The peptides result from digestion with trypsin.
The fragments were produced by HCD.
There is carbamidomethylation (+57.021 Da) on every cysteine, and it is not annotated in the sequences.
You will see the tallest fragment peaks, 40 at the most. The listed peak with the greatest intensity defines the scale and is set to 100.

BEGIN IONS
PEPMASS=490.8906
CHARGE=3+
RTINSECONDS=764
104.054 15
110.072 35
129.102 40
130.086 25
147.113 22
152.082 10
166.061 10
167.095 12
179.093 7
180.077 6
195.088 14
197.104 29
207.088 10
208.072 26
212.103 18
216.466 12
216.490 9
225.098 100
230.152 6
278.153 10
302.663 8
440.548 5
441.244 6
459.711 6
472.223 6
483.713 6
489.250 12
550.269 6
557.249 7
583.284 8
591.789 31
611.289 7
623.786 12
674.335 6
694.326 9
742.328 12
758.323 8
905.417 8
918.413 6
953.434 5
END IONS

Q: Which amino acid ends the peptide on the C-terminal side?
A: That is lysine (K).

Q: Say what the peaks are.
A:
y1 +K	147.113
y2 +M	278.153
y4 +PN	489.250
y6 +GQ	674.335
y10 2+	550.269
y11 2+ +M[Oxidation]	623.786
b2 +SH	225.098
y1-H2O	129.102
y1-NH3	130.086
y4-NH3	472.223
y11-CH4SO 2+	591.789
b2-H2O	207.088
b9-CH4SO	918.413
a2	197.104
internal PN	212.103
M immonium	104.054
H immonium	110.072

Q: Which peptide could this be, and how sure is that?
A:
1) SHM[Oxidation]GRPDGQPNMK (prob. 99%)